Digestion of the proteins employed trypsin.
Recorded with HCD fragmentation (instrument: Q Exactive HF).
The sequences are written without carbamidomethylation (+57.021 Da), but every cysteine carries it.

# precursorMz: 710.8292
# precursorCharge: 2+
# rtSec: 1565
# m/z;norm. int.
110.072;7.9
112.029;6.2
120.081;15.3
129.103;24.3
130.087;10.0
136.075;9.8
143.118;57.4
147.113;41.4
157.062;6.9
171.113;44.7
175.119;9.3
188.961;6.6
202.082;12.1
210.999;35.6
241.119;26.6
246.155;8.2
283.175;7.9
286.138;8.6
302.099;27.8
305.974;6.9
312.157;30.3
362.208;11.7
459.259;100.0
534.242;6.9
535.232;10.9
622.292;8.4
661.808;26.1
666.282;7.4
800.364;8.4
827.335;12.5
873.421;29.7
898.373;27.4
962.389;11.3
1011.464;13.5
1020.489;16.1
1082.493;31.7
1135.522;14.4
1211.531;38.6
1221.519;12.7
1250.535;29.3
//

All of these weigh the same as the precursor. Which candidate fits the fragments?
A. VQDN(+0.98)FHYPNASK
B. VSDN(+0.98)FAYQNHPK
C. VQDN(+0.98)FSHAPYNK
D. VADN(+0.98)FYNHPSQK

D; VADN(+0.98)FYNHPSQK. Matched b and y ion counts: 1 for A, 1 for B, 1 for C and 10 for D.

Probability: 0.99
Peak annotations:
y1+	147.113
y3+	362.208
y4+	459.259
y7+	873.421
y8+	1020.489
y9+	1135.522
y10+	1250.535
b2+	171.113
b3+	286.138
b8+	962.389
y1-H2O+	129.103
y1-NH3+	130.087
a2+	143.118
int ADN(+0.98)	302.099
immonium H	110.072
immonium F	120.081
immonium Y	136.075